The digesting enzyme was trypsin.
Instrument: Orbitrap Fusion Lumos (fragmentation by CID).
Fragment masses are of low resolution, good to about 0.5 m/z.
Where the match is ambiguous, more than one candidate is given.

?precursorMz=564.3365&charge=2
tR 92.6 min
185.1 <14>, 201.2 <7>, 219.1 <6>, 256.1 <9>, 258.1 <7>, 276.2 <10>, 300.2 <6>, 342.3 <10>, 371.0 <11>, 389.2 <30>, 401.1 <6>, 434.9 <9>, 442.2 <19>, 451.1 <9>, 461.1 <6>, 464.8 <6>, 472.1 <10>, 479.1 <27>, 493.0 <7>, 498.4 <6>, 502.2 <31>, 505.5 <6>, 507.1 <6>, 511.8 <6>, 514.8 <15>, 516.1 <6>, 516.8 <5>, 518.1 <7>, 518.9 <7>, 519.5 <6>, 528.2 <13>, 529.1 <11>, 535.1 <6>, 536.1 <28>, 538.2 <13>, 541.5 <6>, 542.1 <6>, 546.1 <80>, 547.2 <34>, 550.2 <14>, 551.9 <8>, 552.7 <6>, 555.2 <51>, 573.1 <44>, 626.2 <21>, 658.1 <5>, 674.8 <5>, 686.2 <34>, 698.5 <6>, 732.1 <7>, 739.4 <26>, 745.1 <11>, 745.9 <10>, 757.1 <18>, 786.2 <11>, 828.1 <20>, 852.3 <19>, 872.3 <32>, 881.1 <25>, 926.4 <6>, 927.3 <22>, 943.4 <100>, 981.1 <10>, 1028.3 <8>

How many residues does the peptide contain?
Number of residues: 11.

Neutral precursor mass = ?
The m/z less the proton mass (1.00728), all multiplied by 2, is 1126.658 Da.

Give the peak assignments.
  276.2 y2
  389.2 y3
  502.2 y4
  573.1 y5
  686.2 y6
  757.1 y7
  872.3 y8
  943.4 y9
  185.1 b2
  256.1 b3
  371.0 b4
  442.2 b5
  626.2 b7
  852.3 b9
  258.1 y2-H2O
  926.4 y9-NH3
  739.4 b8 or y7-H2O

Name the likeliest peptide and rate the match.
ALADALALIEK
Confidence in the match: very strong